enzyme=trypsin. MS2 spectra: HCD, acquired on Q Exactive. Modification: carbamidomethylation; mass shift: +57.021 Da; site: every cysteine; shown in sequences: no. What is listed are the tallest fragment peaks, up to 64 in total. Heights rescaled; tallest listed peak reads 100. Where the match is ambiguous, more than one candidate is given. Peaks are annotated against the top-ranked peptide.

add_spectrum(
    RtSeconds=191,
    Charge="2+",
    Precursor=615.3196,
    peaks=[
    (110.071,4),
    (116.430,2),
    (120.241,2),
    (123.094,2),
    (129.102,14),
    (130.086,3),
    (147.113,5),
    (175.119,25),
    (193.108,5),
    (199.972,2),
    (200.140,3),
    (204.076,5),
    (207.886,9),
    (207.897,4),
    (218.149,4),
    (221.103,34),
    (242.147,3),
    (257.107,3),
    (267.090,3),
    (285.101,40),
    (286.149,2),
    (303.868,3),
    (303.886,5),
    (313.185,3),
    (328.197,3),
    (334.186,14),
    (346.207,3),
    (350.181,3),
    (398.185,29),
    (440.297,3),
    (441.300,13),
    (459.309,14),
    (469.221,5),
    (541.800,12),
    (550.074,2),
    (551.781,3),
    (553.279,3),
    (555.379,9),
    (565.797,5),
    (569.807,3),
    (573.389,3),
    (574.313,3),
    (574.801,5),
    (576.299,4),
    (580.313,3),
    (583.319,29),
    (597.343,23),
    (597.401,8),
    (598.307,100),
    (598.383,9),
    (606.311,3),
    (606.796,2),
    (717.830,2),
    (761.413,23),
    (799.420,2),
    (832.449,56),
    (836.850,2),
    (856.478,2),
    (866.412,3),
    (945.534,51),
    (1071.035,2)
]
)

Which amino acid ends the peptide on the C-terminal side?
K, that is, lysine.

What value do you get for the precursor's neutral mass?
The value is 1228.625 Da, the product of (m/z − 1.00728) and 2.

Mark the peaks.
y1 +K = 147.113 | y2 +A = 218.149 | y3 +Q = 346.207 | y5 +TE = 576.299 | y7 +GK = 761.413 | y8 +A = 832.449 | y9 +L = 945.534 | y10 2+ +H = 541.800 | b2 +M(ox)H = 285.101 | b3 +L = 398.185 | b4 +A = 469.221 | y1-H2O = 129.102 | y1-NH3 = 130.086 | y2-H2O = 200.140 | y3-H2O = 328.197 | b2-CH4SO = 221.103 | b2-H2O = 267.090 | b3-CH4SO = 334.186 | b8-H2O = 866.412 | a2 = 257.107 | precursor-CH4SO 2+ = 583.319 | precursor-H2O 2+ = 606.311 | internal LAG = 242.147 | imm H = 110.071

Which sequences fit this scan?
1. M(ox)HLAGKTEQAK | high